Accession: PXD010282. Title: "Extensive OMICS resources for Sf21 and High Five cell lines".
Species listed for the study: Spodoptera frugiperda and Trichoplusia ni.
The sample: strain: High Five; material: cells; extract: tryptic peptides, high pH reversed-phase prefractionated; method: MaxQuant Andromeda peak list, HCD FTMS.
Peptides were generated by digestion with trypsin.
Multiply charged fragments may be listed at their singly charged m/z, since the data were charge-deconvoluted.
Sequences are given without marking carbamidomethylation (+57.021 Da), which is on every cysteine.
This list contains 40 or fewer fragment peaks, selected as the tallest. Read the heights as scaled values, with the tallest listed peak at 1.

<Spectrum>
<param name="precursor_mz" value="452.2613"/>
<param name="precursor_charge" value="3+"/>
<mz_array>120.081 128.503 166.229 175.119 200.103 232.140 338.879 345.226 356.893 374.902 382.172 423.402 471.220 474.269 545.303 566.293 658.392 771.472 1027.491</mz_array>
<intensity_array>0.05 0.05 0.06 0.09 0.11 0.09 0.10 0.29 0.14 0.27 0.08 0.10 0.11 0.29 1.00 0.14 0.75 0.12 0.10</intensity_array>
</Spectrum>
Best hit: EAAQALLLAELGR
Conf.: 99%
Formula: C59H103N17O19 | Calculated monoisotopic mass: 1353.7616 Da | Mass error: +0.3 ppm | Matched intensity: 78%
Peaks accounted for: y1+ (175.119); internal AQ (200.103); y2+ (232.140); y3+ (345.226); b4-H2O+ (382.172); b5+ (471.220); y4+ (474.269); y5+ (545.303); b6-H2O+ (566.293); y6+ (658.392); y7+ (771.472)